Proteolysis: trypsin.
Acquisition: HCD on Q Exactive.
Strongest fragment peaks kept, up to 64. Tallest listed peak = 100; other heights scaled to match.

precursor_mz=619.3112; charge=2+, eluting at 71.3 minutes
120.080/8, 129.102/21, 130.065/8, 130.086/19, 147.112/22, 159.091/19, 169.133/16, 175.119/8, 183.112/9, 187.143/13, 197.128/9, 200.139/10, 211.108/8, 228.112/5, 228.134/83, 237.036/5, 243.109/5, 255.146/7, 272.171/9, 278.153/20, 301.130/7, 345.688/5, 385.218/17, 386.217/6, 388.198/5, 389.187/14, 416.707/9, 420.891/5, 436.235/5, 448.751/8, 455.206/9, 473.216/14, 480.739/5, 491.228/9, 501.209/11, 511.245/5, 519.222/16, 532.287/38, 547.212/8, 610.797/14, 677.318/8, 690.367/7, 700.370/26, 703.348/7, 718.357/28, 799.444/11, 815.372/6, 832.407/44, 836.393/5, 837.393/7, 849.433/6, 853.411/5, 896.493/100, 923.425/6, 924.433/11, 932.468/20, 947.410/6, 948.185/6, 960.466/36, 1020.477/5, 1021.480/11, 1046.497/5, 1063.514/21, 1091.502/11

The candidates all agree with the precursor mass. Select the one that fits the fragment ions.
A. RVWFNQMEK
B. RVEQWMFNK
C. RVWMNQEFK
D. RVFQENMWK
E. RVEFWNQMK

E
A count of matched b and y ions gives 2 for A, 4 for B, 2 for C, 2 for D and 11 for E.

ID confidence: 0.99
Identified fragments: 120.080 is Imm-F; 129.102 is y1-H2O; 130.086 is y1-NH3; 147.112 is y1; 159.091 is Imm-W; 243.109 is internal NQ; 278.153 is y2; 301.130 is internal WN; 385.218 is b3; 388.198 is y3-H2O; 389.187 is y3-NH3; 416.707 is b6(2+); 480.739 is b7(2+); 532.287 is b4; 610.797 is p-NH3(2+); 690.367 is a5; 718.357 is b5; 815.372 is b6-NH3; 832.407 is b6; 853.411 is y6; 932.468 is a7; 960.466 is b7; 1063.514 is a8; 1091.502 is b8
Looks chimeric with: LNIPVSQVNPR, 2+, precursor 618.86. Ions: 175.119 is y1; 228.134 is b2; 272.171 is y2; 386.217 is y3; 700.370 is y6; 799.444 is y7; 896.493 is y8